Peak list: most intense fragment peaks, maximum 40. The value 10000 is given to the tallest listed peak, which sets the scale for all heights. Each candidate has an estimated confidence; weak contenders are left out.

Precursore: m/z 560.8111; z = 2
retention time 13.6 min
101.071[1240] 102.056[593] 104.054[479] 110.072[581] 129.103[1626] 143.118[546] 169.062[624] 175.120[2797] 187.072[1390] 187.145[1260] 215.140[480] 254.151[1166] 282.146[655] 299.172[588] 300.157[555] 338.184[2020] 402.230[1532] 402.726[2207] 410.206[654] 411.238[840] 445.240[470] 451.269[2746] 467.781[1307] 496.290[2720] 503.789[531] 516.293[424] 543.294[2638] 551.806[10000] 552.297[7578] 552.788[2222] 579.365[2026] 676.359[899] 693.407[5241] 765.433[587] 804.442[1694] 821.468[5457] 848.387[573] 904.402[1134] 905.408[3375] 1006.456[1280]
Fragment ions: 175.120 = y1, 338.184 = y2, 451.269 = y3, 579.365 = y4, 693.407 = y5, 821.468 = y6, 411.238 = y6^2, 467.781 = y7^2, 496.290 = y8^2, 187.072 = b2, 300.157 = b3, 804.442 = y6-NH3, 402.726 = y6-NH3^2, 169.062 = b2-H2O, 282.146 = b3-H2O, 410.206 = b4-H2O, 765.433 = b7-H2O, 102.056 = a1, 551.806 = precursor-H2O^2, 552.297 = precursor-NH3^2, 299.172 = int. GIQ, 101.071 = imm(Q)
Top hit: EGIQNKLYR
Confidence: confident
Alternative assignments: nothing close
Modified residues: none
Matched intensity: 72%
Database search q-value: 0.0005
Precursor neutral mass: 1119.608 Da
Residues whose order the peaks leave open: none

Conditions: Organism(s): Desulfofundulus sp. TPOSR. Conditions of this sample: strain: TPOSR (DSM 110707); genome: GCF_011393055.1; material: cells; treatment: methanol (20 mM) as electron donor; time: mid-exponential phase. Cleavage enzyme: trypsin. MS/MS on Orbitrap Exploris 480, fragmentation by HCD.